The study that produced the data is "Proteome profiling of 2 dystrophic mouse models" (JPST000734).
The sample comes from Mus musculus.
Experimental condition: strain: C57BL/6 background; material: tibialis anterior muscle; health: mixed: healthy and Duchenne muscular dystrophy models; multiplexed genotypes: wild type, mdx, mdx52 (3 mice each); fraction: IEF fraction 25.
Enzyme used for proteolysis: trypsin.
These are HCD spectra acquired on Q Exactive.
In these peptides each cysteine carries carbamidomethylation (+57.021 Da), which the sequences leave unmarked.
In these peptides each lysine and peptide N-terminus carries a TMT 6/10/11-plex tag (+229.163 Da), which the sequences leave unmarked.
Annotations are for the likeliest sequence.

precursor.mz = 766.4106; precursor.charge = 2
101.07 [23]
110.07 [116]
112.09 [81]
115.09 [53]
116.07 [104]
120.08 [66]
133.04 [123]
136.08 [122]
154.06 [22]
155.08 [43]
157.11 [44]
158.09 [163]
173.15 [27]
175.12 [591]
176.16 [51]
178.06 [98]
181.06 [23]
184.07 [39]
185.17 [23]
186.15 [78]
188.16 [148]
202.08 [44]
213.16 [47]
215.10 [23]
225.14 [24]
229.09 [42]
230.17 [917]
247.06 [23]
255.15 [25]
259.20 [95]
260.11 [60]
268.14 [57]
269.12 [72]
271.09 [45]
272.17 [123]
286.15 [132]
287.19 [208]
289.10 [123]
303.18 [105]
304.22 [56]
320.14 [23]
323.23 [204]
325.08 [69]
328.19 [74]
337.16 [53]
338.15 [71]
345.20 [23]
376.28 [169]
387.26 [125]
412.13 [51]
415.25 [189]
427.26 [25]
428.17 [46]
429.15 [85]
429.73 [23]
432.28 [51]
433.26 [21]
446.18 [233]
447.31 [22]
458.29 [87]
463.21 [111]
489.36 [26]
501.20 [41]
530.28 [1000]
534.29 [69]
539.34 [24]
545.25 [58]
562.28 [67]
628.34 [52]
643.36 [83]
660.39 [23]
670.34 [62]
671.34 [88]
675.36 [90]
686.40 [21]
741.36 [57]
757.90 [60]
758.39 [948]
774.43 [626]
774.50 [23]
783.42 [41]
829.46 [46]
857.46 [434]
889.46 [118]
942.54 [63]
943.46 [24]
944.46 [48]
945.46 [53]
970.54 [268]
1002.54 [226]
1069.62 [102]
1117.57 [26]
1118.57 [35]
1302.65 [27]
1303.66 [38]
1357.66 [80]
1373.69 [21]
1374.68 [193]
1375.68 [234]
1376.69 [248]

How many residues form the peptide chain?
It has 11 residues.

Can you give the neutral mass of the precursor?
Using (m/z − 1.00728) × 2, the mass is 1530.807 Da.

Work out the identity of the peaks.
175.12 y1
303.18 y2
463.21 y3
562.28 y4
675.36 y5
774.43 y6
889.46 y7
1002.54 y8
1117.57 y9
287.19 b1
415.25 b2
530.28 b3
643.36 b4
758.39 b5
857.46 b6
970.54 b7
1069.62 b8
157.11 y1-H2O
158.09 y1-NH3
286.15 y2-NH3
446.18 y3-NH3
545.25 y4-NH3
741.36 b5-NH3
259.20 a1
387.26 a2
829.46 a6
942.54 a7
757.90 precursor-NH3 2+
185.17 internal-VL-CO
213.16 internal-VL
215.10 internal-DV
260.11 internal-VC
289.10 internal-CQ
328.19 internal-IDV
427.26 internal-DVLV
101.07 immonium Q
112.09 immonium R-NH3
133.04 immonium C(cam)
230.17 cleaved tag
1118.57 y9 M+1

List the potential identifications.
{"GQDIDVLVCQR": "99%"}